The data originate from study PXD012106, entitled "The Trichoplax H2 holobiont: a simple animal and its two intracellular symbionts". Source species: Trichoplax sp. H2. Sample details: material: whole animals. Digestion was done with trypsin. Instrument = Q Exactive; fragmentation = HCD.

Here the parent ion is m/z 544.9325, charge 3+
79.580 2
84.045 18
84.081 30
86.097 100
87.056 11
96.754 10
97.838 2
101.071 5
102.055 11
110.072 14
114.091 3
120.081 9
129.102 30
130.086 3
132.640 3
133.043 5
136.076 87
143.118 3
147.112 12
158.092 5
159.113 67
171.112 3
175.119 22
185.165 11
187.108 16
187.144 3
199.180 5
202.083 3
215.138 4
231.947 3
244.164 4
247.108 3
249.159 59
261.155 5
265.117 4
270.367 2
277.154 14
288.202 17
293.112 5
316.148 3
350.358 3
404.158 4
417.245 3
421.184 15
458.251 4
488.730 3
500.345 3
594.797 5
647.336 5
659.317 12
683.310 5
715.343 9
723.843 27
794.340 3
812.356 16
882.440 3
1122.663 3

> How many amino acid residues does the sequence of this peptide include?
14 amino acid residues.

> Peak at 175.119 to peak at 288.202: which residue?
The difference is 113.083, which corresponds to leucine or isoleucine (L/I), residue mass 113.084.

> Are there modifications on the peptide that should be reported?
Nope.

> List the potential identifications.
* SVEESGENRIDEIR (99%)

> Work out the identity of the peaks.
86.097 immonium L/I | 159.113 a2 | 723.843 y12^2 | 175.119 y1 | 84.045 immonium E-H2O | 288.202 y2 | 187.108 b2 | 659.317 y11^2 | 102.055 immonium E | 87.056 immonium N | 158.092 y1-NH3 | 594.797 y10^2 | 458.251 y7^2 | 417.245 y3 | 316.148 b3